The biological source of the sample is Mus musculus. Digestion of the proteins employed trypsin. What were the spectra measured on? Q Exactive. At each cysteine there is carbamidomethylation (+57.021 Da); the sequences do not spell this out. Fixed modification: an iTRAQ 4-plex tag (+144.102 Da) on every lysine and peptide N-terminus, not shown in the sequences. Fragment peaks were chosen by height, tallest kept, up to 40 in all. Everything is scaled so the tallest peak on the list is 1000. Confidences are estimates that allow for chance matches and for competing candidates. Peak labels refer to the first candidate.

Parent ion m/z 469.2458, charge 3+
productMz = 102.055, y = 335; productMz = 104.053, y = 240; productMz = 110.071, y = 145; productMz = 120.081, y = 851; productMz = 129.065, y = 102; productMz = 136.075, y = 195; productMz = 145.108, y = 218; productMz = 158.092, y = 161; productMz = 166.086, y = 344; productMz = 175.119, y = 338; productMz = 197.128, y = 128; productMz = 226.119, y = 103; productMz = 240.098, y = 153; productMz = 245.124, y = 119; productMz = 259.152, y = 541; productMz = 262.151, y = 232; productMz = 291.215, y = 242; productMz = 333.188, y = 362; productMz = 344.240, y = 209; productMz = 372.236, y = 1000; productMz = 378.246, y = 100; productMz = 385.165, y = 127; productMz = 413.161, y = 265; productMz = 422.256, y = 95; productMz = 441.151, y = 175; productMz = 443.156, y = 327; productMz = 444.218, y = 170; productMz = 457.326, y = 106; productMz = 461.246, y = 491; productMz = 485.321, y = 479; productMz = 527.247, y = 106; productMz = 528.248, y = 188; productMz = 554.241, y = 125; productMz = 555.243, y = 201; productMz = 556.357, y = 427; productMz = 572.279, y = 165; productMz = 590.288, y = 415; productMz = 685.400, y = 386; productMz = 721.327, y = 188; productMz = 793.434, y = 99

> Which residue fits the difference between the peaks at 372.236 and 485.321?
The residue matching the gap of 113.085 is leucine or isoleucine (L/I), residue mass 113.084.

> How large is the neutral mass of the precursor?
With 1.00728 as the proton mass, (m/z − 1.00728) × 3 = 1404.716 Da.

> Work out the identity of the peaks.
[(102.055, "imm E"), (104.053, "imm M"), (145.108, "tag ion"), (158.092, "y1-NH3"), (175.119, "y1"), (245.124, "y2-NH3"), (259.152, "b1"), (262.151, "y2"), (333.188, "y3"), (344.240, "a2"), (372.236, "b2"), (444.218, "y4-NH3"), (457.326, "a3"), (461.246, "y4"), (485.321, "b3"), (556.357, "b4"), (572.279, "y5-H2O"), (590.288, "y5"), (685.400, "b5"), (721.327, "y6")]

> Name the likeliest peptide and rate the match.
NIIAEMEQASR
Confidence in the match: 99%
Also possible: none in contention

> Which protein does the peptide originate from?
Testis-specific gene 10 protein (Tsga10, Q6NY15), residues 303 to 313.

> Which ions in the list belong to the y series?
y1, y2, y3, y4, y5 and y6.

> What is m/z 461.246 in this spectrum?
You are looking at y4 at m/z 461.246, which corresponds to the last 4 residues (QASR), charge 1+.

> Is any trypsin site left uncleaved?
The peptide contains none.